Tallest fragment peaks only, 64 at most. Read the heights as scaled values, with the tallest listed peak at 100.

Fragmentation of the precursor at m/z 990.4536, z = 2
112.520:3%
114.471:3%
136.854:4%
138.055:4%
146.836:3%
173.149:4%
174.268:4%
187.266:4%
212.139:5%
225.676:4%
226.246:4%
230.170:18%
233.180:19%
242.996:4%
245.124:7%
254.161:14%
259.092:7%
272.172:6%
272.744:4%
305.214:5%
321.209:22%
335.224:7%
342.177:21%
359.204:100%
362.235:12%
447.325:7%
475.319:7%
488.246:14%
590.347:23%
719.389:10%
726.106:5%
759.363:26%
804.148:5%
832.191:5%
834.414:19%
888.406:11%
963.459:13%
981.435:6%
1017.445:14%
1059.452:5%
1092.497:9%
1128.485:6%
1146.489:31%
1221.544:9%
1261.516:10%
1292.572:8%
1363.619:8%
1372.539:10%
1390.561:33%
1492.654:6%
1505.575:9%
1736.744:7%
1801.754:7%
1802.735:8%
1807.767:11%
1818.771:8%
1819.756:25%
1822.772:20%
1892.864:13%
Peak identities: 359.204 y3 +PRS, 488.246 y4 +E, 759.363 y7 +AAE, 888.406 y8 +E, 1017.445 y9 +E, 1146.489 y10 +E, 1261.516 y11 +D, 1390.561 y12 +E, 1505.575 y13 +D, 362.235 b1 +[+304.2071]-G, 475.319 b2 +L, 590.347 b3 +D, 719.389 b4 +E, 834.414 b5 +D, 963.459 b6 +E, 1092.497 b7 +E, 1221.544 b8 +E, 1292.572 b9 +A, 1363.619 b10 +A, 1492.654 b11 +E, 245.124 y2-17, 342.177 y3-17, 1128.485 y10-18, 1372.539 y12-18, 447.325 a2, 254.161 PR internal, 259.092 EE internal, 305.214 whole tag
Best match: [+304.2071]-GLDEDEEEAAEEPRS, probability 0.99
Mods: a TMTpro tag on the N-terminus
Calculated monoisotopic mass: 1978.8928 Da
Error: -0.1 ppm
Matched intensity: 64%
Cleavages seen: 12 of 14
Organism: Mus musculus
Neutral mass: 1978.893 Da

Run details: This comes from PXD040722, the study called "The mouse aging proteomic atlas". The sample was taken from Mus musculus. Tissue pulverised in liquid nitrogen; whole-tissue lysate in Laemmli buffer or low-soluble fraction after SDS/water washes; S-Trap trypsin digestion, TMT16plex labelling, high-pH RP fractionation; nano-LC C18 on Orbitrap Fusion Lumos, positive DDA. The sample: strain: C57BL/6J; genotype: wild type; mixed in run: ages 6, 15, 24 and 30 months. Digested with trypsin. Instrument for these spectra: Orbitrap Fusion Lumos.